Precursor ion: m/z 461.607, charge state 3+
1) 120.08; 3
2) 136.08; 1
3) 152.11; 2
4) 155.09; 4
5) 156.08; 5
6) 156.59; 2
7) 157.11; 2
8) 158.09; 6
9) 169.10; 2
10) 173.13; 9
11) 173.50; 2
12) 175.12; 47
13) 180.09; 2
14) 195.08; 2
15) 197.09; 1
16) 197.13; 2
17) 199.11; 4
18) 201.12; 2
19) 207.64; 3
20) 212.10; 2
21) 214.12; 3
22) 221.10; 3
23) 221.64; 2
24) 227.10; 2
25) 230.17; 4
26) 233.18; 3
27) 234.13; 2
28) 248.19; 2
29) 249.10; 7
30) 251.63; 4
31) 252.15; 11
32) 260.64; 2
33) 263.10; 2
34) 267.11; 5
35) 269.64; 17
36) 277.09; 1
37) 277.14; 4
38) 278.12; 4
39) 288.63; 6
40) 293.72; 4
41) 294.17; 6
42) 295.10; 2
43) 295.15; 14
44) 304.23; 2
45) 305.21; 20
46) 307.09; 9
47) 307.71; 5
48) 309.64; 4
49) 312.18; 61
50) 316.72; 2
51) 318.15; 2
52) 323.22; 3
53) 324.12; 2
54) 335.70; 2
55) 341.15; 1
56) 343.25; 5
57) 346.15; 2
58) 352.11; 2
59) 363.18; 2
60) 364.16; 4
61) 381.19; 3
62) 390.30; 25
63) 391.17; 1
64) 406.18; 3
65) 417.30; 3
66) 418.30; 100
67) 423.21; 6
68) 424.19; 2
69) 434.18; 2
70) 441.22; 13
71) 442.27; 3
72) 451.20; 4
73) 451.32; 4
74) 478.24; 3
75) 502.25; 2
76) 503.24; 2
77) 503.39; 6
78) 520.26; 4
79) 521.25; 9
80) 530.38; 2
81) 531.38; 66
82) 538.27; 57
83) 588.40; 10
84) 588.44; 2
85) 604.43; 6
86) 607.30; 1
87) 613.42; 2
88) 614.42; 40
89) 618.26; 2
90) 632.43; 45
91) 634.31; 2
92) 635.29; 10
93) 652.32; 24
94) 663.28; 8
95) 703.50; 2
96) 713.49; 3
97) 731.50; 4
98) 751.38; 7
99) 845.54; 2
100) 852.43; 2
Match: [TMTpro]-LLTVNPEHR - firm
Mods: a TMTpro tag on the N-terminus
Calculated mass: 1381.8002 Da
Share of listed intensity explained: 79%
Backbone bonds with an ion: 8 of 8
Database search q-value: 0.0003
Protein: Serine/threonine-protein kinase 32C (Stk32c, D4A3D9)
Protein's organism: Rattus norvegicus
Stretches of unproven order: none
Labelled peaks:
- y(2)++, 156.59
- y(1)-H2O, 157.11
- y(1)-NH3, 158.09
- internal-TV-CO, 173.13
- y(1), 175.12
- internal-PE-CO, 199.11
- internal-TV, 201.12
- internal-NP, 212.10
- internal-VN, 214.12
- internal-PE, 227.10
- internal-EH-H2O, 249.10
- y(4)-H2O++, 260.64
- internal-EH, 267.11
- y(4)++, 269.64
- y(2)-H2O, 294.17
- y(2)-NH3, 295.15
- intact tag, 305.21
- y(2), 312.18
- y(5)-NH3++, 318.15
- internal-NPE, 341.15
- internal-PEH-H2O, 346.15
- internal-PEH, 364.16
- a(1), 390.30
- b(1), 418.30
- y(3)-H2O, 423.21
- y(3)-NH3, 424.19
- y(3), 441.22
- a(2), 503.39
- y(4)-H2O, 520.26
- y(4)-NH3, 521.25
- b(2), 531.38
- y(4), 538.27
- a(3), 604.43
- b(3)-H2O, 614.42
- b(3), 632.43
- y(5)-H2O, 634.31
- y(5)-NH3, 635.29
- y(5), 652.32
- a(4), 703.50
- b(4)-H2O, 713.49
- b(4), 731.50
- y(6), 751.38
- b(5), 845.54
- y(7), 852.43

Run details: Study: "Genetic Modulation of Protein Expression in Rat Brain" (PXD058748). The sample was obtained from Rattus norvegicus. Sample conditions: material: whole brain. Protein digestion was performed with trypsin. Mass spectrometer Orbitrap Fusion, fragmentation HCD.